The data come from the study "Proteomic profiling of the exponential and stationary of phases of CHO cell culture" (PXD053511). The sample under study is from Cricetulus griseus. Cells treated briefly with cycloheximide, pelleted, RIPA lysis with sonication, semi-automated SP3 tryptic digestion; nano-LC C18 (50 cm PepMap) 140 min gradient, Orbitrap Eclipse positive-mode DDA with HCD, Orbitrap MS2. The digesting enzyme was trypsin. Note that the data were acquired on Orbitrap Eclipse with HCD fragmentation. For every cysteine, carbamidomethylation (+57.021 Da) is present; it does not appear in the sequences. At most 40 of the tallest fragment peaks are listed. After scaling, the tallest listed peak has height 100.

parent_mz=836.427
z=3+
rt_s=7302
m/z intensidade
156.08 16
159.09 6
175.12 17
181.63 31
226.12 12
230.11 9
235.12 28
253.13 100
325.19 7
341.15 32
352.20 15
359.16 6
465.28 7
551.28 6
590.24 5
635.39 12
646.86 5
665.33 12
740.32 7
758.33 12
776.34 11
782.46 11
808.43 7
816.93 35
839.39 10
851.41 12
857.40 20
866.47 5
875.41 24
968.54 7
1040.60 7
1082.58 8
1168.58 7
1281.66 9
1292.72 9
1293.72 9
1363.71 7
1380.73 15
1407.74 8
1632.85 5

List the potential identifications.
TQESGSSVVPQDPLNWFGILVPH
Posterior probability: 0.99
Lower-ranked matches: none close

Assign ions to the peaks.
156.08 y(1); 159.09 Imm-W; 226.12 int. PQ; 230.11 b(2); 235.12 y(2)-H2O; 253.13 y(2); 325.19 int. VPQ; 341.15 b(3)-H2O; 352.20 y(3); 359.16 b(3); 465.28 y(4); 551.28 int. PQDPL; 590.24 b(6); 635.39 y(6); 646.86 y(11)++; 665.33 int. PQDPLN; 758.33 b(8)-H2O; 776.34 b(8); 782.46 y(7); 808.43 y(14)-NH3++; 816.93 y(14)++; 857.40 b(9)-H2O; 866.47 y(15)++; 875.41 b(9); 968.54 y(8); 1082.58 y(9); 1292.72 y(11); 1293.72 y(11) M+1; 1407.74 y(12); 1632.85 y(14)

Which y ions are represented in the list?
y1, y2, y3, y4, y6, y7, y8, y9, y11, y12, y14 and y15.

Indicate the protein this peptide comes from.
Vacuolar ATPase assembly protein VMA22 (Ccdc115, G3HXE0), residues 110 to 132.

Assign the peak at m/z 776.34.
The signal at m/z 776.34 corresponds to b(8), namely the first 8 residues (TQESGSSV), charge 1+.